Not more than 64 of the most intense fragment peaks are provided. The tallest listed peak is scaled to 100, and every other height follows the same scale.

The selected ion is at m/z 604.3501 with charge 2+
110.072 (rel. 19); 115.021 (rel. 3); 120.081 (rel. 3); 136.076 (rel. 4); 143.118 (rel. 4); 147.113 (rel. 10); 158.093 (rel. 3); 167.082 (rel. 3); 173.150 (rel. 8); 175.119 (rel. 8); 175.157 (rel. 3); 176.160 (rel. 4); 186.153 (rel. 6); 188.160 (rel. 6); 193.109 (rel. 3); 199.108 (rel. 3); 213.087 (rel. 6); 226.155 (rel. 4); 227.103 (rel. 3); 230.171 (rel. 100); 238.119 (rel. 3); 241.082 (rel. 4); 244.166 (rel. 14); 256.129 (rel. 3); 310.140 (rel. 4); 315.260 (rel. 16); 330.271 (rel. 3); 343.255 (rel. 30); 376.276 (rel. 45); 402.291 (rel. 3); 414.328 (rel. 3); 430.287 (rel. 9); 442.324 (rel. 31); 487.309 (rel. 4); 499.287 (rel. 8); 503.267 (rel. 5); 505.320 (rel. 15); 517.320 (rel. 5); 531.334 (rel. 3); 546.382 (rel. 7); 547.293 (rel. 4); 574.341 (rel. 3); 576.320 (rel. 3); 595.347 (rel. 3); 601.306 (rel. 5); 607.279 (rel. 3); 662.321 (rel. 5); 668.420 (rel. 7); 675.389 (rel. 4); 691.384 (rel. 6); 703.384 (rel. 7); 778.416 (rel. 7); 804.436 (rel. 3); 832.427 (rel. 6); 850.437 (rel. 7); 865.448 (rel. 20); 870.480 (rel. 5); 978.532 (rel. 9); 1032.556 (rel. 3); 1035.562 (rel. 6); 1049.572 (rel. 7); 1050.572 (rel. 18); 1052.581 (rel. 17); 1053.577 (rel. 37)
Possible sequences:
* (tmt)-LSSGEEK(tmt) - high, 99%
PTMs: a TMT 6/10/11-plex tag on the N-terminus and a TMT 6/10/11-plex tag on K7
Chemical formula: C46[13C]8H92N10[15N]2O18
Mass error: -0.4 ppm
Intensity explained: 47%
Cleavages seen: 6 of 6
Measured neutral mass: 1206.686 Da
Ion assignments: 230.171 [tag ion], 315.260 [a1], 343.255 [b1], 376.276 [y1], 402.291 [a2], 430.287 [b2], 487.309 [y2-18], 505.320 [y2], 517.320 [b3], 574.341 [b4], 595.347 [prec-18^2+], 675.389 [a5], 691.384 [y4], 703.384 [b5], 778.416 [y5], 804.436 [a6], 832.427 [b6], 865.448 [y6]

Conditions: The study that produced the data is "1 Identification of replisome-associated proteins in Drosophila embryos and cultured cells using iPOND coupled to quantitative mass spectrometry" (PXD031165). The sample originates from Drosophila melanogaster. Conditions of this sample: extract: iPOND streptavidin pull-down of EdU-labelled nascent chromatin; multiplexed conditions: EdU pulse and thymidine chase replicates. enzyme=trypsin. The spectra were recorded with HCD fragmentation.